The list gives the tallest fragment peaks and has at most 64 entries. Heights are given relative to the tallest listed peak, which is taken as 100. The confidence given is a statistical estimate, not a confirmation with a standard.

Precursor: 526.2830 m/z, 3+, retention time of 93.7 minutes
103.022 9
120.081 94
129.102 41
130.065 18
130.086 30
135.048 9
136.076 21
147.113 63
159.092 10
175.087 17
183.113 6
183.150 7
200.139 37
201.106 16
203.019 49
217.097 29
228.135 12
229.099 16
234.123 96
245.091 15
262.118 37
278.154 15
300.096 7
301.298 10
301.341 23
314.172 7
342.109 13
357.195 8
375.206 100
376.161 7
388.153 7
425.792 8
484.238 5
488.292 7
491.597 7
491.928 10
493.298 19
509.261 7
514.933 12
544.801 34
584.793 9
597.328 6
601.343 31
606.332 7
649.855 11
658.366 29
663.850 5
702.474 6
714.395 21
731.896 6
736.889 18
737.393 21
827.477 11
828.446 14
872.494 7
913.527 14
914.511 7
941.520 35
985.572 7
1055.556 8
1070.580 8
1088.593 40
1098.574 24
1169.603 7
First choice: NFNICLERVIPMK
Probability correct: 0.99
Calculated monoisotopic mass: 1575.8265 Da
Precursor mass error: +0.4 ppm
Intensity explained: 60%
Residues whose order the peaks leave open: E7-V9
Peak identities: 147.113: y1 +K, 278.154: y2 +M, 375.206: y3 +P, 488.292: y4 +I, 872.494: y7 +ERV, 493.298: y8++ +L, 1088.593: y9 +C, 544.801: y9++, 601.343: y10++ +I, 658.366: y11++ +N, 731.896: y12++ +F, 262.118: b2 +NF, 376.161: b3 +N, 129.102: y1-H2O, 130.086: y1-NH3, 357.195: y3-H2O, 1070.580: y9-H2O, 649.855: y11-NH3++, 245.091: b2-NH3, 234.123: a2, 200.139: internal NI-CO, 201.106: internal PM-CO, 228.135: internal NI, 229.099: internal PM, 120.081: imm. F

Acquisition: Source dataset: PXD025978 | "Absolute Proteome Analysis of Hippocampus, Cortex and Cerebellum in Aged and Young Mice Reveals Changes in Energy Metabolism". Species of origin: Mus musculus. Recorded for this sample: strain: C57BL/10J; extract: SDS lysate, MED FASP LysC and trypsin digest. Proteolysis was carried out with trypsin. Spectra were acquired by HCD fragmentation; the instrument was Q Exactive HF.